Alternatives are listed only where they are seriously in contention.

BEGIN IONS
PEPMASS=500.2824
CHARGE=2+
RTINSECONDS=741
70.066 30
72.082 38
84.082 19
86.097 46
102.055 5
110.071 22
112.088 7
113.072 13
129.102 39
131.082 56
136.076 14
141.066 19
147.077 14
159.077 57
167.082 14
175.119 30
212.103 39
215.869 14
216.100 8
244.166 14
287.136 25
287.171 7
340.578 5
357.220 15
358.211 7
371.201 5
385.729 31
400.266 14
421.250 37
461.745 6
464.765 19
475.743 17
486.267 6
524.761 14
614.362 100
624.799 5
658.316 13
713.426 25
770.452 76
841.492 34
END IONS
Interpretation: ASAGVDVRPK, probability 99%
PTMs: none
Elemental formula: C42H74N14O14
Monoisotopic mass: 998.5509 Da
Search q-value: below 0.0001
Observed mass: 998.550 Da
Order taken from the database: D6-V7, P9-K10
Marked peaks: 70.066 (imm(P)) | 72.082 (imm(V)) | 84.082 (imm(K-17)) | 112.088 (imm(R-17)) | 129.102 (y1-18) | 131.082 (a2) | 141.066 (b2-18) | 159.077 (b2) | 212.103 (b3-18) | 216.100 (internal SAG) | 244.166 (y2) | 287.136 (b4) | 357.220 (y6^2+) | 371.201 (internal DVR) | 385.729 (y7^2+) | 400.266 (y3) | 421.250 (y8^2+) | 464.765 (y9^2+) | 614.362 (y5) | 713.426 (y6) | 770.452 (y7) | 841.492 (y8)

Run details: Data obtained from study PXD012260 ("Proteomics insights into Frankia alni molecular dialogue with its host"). Sample from Frankia alni ACN14a. The sample: strain: ACN14a. Enzyme: trypsin. The mass spectrometer used for acquisition was Q Exactive.